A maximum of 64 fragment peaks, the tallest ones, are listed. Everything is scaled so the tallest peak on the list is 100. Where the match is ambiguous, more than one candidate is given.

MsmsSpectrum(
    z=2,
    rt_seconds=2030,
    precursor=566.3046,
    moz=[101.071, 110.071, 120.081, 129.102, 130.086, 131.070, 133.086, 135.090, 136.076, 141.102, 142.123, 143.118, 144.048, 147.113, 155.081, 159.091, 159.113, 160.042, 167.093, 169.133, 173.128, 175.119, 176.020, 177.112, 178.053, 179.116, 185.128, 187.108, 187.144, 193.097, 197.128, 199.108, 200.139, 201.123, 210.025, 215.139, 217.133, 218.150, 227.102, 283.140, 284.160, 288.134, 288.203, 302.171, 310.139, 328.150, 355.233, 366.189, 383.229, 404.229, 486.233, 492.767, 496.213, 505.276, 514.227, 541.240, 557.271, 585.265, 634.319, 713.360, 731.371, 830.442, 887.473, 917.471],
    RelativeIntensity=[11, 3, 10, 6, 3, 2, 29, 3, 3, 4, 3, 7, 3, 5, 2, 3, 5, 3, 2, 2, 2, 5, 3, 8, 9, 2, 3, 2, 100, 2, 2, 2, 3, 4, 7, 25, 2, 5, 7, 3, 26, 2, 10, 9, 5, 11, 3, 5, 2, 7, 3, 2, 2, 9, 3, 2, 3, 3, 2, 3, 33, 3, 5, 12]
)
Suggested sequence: TLSVPETWAK
Confidence: 99%
Mods: none; Precursor error: -2.2 ppm; Bonds covered: 8 of 9; Measured neutral mass: 1130.595 Da; Stretches of unproven order: T1-L2
Assigned peaks: 147.113 (y1), 218.150 (y2), 404.229 (y3), 505.276 (y4), 634.319 (y5), 731.371 (y6), 366.189 (y6(2+)), 830.442 (y7), 917.471 (y8), 215.139 (b2), 302.171 (b3), 129.102 (y1-H2O), 130.086 (y1-NH3), 200.139 (y2-H2O), 201.123 (y2-NH3), 713.360 (y6-H2O), 197.128 (b2-H2O), 284.160 (b3-H2O), 383.229 (b4-H2O), 187.144 (a2), 159.113 (SV-CO internal), 187.108 (SV internal), 199.108 (PE-CO internal), 227.102 (PE internal), 288.134 (TW internal), 310.139 (PET-H2O internal), 328.150 (PET internal), 514.227 (PETW internal), 585.265 (PETWA internal), 159.091 (imm W)

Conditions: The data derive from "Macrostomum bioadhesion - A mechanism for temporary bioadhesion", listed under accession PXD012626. Organism of origin: Macrostomum lignano. Sample conditions: strain: DV1; material: adhesive footprints. The enzyme used for digestion was trypsin. Instrument = Q Exactive; fragmentation = HCD.